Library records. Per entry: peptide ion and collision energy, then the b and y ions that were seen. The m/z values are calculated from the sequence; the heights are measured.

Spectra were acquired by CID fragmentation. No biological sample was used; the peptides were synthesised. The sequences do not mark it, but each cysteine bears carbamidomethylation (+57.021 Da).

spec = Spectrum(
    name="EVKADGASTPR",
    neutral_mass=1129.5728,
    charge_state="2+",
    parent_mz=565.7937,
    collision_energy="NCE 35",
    mz_values=[272.172,373.219,451.738,501.272,543.277,588.310,703.337,774.374],
    intensity_values=[143,143,999,856,285,571,571,714],
    ion=["y(2)+","y(3)+","y(9)++","y(10)++","b(5)+","y(6)+","y(7)+","y(8)+"]
)

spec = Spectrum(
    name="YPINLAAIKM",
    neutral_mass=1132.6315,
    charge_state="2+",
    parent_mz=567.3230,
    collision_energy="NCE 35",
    mz_values=[261.123,278.153,323.701,374.207,380.723,391.237,437.265,462.274,485.791,488.250,492.797,533.312,601.334,646.396,672.372,743.409,760.439,856.493,873.523,970.575,984.588],
    intensity_values=[225,492,28,98,28,141,113,183,816,70,239,267,70,127,141,295,352,999,366,141,197],
    ion=["b(2)+","y(2)+","y(6)++","b(3)+","y(7)++","y(3)+","y(8)++","y(4)+","y(9)++","b(4)+","b(9)++","y(5)+","b(5)+","y(6)+","b(6)+","b(7)+","y(7)+","b(8)+","y(8)+","y(9)+","b(9)+"]
)

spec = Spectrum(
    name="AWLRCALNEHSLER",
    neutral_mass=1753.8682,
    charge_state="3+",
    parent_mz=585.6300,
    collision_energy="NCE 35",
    mz_values=[175.119,252.642,258.124,264.158,304.162,321.172,371.208,379.692,385.693,417.246,436.234,442.715,493.255,499.257,504.278,527.309,534.775,557.777,614.791,626.306,641.337,669.822,692.841,726.364,749.383,758.377,770.379,790.886,871.461,884.422,985.504,997.506,1114.546],
    intensity_values=[120,30,190,20,70,440,30,90,80,210,50,140,130,80,999,90,60,430,80,290,519,300,190,50,529,200,190,440,250,290,180,50,350],
    ion=["y(1)+","y(4)++","b(2)+","b(4)++","y(2)+","y(5)++","b(3)+","b(6)++","y(6)++","y(3)+","b(7)++","y(7)++","b(8)++","y(8)++","y(4)+","b(4)+","y(9)++","b(9)++","y(10)++","b(10)++","y(5)+","b(11)++","y(11)++","b(12)++","y(12)++","b(6)+","y(6)+","b(13)++","b(7)+","y(7)+","b(8)+","y(8)+","b(9)+"]
)

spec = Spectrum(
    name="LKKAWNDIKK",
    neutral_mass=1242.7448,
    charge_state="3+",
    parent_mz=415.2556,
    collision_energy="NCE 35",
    mz_values=[147.113,194.650,242.186,252.163,275.208,309.184,314.202,370.281,371.224,388.292,402.224,428.737,437.743,441.318,485.279,501.790,503.319,549.327,565.838,617.362,627.398,741.441,803.441,856.468,874.478,969.552,1002.573],
    intensity_values=[180,30,320,10,40,20,70,150,100,340,50,430,110,30,180,999,110,789,849,80,50,20,30,200,90,210,10],
    ion=["y(1)+","y(3)++","b(2)+","y(4)++","y(2)+","y(5)++","b(5)++","b(3)+","b(6)++","y(3)+","y(6)++","b(7)++","y(7)++","b(4)+","b(8)++","y(8)++","y(4)+","b(9)++","y(9)++","y(5)+","b(5)+","b(6)+","y(6)+","b(7)+","y(7)+","b(8)+","y(8)+"]
)

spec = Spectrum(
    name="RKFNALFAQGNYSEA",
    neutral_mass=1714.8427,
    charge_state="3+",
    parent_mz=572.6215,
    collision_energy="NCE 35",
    mz_values=[216.640,219.098,306.130,439.256,469.193,474.774,538.804,624.336,640.257,705.867,749.383,813.905],
    intensity_values=[20,20,20,30,10,30,80,80,30,549,430,999],
    ion=["b(3)++","y(2)+","y(3)+","b(7)++","y(4)+","b(8)++","b(9)++","b(11)++","y(6)+","b(12)++","b(13)++","b(14)++"]
)